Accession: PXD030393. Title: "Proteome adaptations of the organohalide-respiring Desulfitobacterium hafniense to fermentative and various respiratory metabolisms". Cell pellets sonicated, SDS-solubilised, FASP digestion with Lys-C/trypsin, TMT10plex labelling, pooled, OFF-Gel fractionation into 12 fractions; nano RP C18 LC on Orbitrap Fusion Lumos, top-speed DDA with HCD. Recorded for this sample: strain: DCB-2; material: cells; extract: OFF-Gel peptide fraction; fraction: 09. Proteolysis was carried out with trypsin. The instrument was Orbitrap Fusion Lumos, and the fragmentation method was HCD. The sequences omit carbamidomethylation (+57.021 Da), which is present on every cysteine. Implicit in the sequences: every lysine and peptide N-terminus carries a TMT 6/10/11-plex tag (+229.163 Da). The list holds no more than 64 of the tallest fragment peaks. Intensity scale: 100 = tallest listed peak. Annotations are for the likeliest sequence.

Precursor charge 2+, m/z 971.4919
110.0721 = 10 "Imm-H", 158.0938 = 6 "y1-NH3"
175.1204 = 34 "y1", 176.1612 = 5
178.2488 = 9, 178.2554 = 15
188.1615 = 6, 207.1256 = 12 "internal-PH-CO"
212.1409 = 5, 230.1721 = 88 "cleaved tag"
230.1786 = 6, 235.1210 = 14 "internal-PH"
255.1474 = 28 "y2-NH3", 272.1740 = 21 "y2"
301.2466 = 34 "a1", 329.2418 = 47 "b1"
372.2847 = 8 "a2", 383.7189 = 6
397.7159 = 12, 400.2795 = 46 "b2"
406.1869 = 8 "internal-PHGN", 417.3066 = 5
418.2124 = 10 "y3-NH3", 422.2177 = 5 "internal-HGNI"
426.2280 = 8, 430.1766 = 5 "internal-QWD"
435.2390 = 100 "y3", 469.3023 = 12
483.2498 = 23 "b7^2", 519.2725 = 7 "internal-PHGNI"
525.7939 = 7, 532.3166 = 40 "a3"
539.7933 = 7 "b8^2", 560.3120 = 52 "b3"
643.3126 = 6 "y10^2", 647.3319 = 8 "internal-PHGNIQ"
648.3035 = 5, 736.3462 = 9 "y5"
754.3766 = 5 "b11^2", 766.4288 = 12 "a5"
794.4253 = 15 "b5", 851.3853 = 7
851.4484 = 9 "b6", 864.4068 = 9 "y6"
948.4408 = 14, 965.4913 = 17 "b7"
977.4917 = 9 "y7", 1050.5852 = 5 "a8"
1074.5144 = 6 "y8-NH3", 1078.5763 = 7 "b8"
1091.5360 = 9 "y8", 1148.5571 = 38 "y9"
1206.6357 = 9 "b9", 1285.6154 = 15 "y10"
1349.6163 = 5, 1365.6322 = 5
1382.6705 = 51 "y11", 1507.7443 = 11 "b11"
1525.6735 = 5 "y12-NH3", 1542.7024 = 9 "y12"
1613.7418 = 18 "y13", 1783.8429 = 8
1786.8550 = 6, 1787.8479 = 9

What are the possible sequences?
  VACPHGNIQWDYPR [0.99]